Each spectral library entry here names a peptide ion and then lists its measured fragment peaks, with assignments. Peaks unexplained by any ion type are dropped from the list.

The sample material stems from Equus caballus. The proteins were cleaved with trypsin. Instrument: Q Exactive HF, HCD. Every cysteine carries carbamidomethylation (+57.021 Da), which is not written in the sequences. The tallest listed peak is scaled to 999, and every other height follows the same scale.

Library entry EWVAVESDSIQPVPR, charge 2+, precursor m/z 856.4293
101.07 / 116 = imm(Q)
159.09 / 132 = imm(W)
175.12 / 342 = y1
272.17 / 716 = y2
288.13 / 386 = a2
298.12 / 320 = b2-H2O
300.16 / 152 = AVE internal
316.13 / 544 = b2
397.19 / 423 = b3-H2O
415.20 / 236 = b3
468.23 / 232 = b4-H2O
468.30 / 494 = y4
486.24 / 233 = b4
596.35 / 156 = y5
796.47 / 328 = y7
911.50 / 188 = y8
998.53 / 583 = y9
1109.56 / 150 = y10-H2O
1127.57 / 999 = y10
1297.68 / 602 = y12
1396.75 / 196 = y13
Confidence: probable

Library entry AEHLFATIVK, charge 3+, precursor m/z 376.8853
102.06 / 69 = imm(E)
110.07 / 515 = imm(H)
120.08 / 860 = imm(F)
129.10 / 999 = y1-H2O
130.09 / 416 = y1-NH3
147.11 / 790 = y1
173.09 / 159 = a2
228.17 / 157 = y2-H2O
246.18 / 752 = y2
320.13 / 172 = b3-H2O
338.15 / 736 = b3
341.25 / 171 = y3-H2O
359.26 / 217 = y3
362.18 / 56 = EHL-H2O internal
380.20 / 153 = EHL internal
423.24 / 110 = a4
451.23 / 399 = b4
460.31 / 289 = y4
513.34 / 79 = y5-H2O
531.35 / 188 = y5
570.30 / 99 = a5
598.30 / 274 = b5
660.41 / 59 = y6-H2O
669.33 / 105 = b6
678.42 / 70 = y6
791.50 / 67 = y7
Confidence: confident

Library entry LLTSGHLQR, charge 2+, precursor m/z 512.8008
101.07 / 123 = imm(Q)
110.07 / 229 = imm(H)
112.09 / 57 = imm(R-NH3)
158.09 / 60 = y1-NH3
175.12 / 355 = y1
199.18 / 604 = a2
227.18 / 200 = b2
277.16 / 92 = y4 2+
303.18 / 71 = y2
305.67 / 45 = y5 2+
349.19 / 165 = y6 2+
383.17 / 42 = TSGH internal
390.71 / 85 = y7-H2O 2+
399.72 / 261 = y7 2+
416.26 / 110 = y3
447.25 / 63 = y8-H2O 2+
456.26 / 98 = y8 2+
553.32 / 100 = y4
610.34 / 252 = y5
697.38 / 389 = y6
780.41 / 53 = y7-H2O
781.39 / 53 = y7-NH3
798.42 / 999 = y7
911.51 / 131 = y8
Confidence: confident

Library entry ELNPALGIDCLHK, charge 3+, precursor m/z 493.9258
102.06 / 151 = a1
110.07 / 327 = imm(H)
129.10 / 359 = y1-H2O
130.09 / 176 = y1-NH3
147.11 / 298 = y1
215.14 / 954 = a2
225.12 / 329 = b2-H2O
242.15 / 82 = ALG internal
243.13 / 189 = b2
266.16 / 241 = y2-H2O
279.15 / 62 = y4 2+
282.18 / 187 = PAL internal
283.14 / 207 = NPA internal
284.17 / 410 = y2
286.14 / 119 = GID internal
339.17 / 372 = b3-H2O
339.20 / 118 = PALG internal
357.18 / 94 = b3
375.20 / 127 = y10 3+
397.26 / 95 = y3
421.71 / 197 = y7 2+
436.22 / 121 = b4-H2O
478.25 / 150 = y8 2+
513.77 / 71 = y9 2+
557.29 / 278 = y4
562.30 / 327 = y10 2+
672.31 / 493 = y5
785.39 / 181 = y6
824.41 / 108 = y7-H2O
842.42 / 999 = y7
937.49 / 70 = y8-H2O
955.50 / 577 = y8
1026.54 / 278 = y9
Confidence: confident

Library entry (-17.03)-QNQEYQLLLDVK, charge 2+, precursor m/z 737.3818
101.07 / 227 = imm(Q)
102.05 / 191 = imm(E)
129.10 / 668 = y1-H2O
130.09 / 315 = y1-NH3
136.08 / 729 = imm(Y)
147.11 / 662 = y1
199.18 / 137 = LL-CO internal
201.12 / 164 = LD-CO internal
209.05 / 88 = b2-NH3
226.08 / 373 = b2
227.17 / 108 = LL internal
229.12 / 133 = LD internal
240.10 / 119 = QE-H2O internal
242.15 / 199 = QL internal
243.11 / 225 = NQ internal
246.18 / 691 = y2
258.11 / 250 = QE internal
292.13 / 151 = YQ internal
337.11 / 273 = b3-NH3
342.20 / 163 = LLD internal
354.14 / 999 = b3
361.21 / 639 = y3
405.21 / 130 = YQL internal
455.29 / 124 = LLLD internal
466.16 / 517 = b4-NH3
474.29 / 566 = y4
483.18 / 858 = b4
587.38 / 555 = y5
646.24 / 315 = b5
700.46 / 470 = y6
828.52 / 282 = y7
887.39 / 191 = b7
Confidence: confident